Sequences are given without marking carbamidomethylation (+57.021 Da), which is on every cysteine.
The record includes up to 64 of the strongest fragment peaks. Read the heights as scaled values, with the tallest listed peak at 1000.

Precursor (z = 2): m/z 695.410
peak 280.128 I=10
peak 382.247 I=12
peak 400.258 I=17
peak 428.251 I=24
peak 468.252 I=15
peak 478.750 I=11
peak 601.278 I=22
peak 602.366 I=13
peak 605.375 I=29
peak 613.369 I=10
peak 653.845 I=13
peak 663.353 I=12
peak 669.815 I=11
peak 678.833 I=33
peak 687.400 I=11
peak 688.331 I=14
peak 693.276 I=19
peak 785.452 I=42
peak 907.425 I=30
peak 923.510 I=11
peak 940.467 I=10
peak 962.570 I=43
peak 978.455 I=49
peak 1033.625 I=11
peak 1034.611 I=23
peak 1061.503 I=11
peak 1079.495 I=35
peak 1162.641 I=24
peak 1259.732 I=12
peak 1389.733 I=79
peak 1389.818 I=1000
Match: KVEAPFIPKFK[hydroxyisobutyryl] (very weak, 25%); or KVEAPFIPK[hydroxyisobutyryl]FK (very weak, 15%)
Same sequence; the site is what is uncertain.
Neutral mass: 1388.805 Da
Fragment ions for the first candidate: 1389.818 -> prec+ | 962.570 -> y7+ | 785.452 -> b7+ | 605.375 -> y4+ | 1162.641 -> y9+ | 428.251 -> b4+ | 400.258 -> a4+ | 1033.625 -> y8+

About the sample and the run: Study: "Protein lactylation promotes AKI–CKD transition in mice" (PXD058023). Species: Mus musculus. Conditions of this sample: material: kidney. Enzyme used for proteolysis: trypsin. Acquired on timsTOF Pro. Where isotope peaks gave a fragment's charge, it was converted to its singly charged m/z.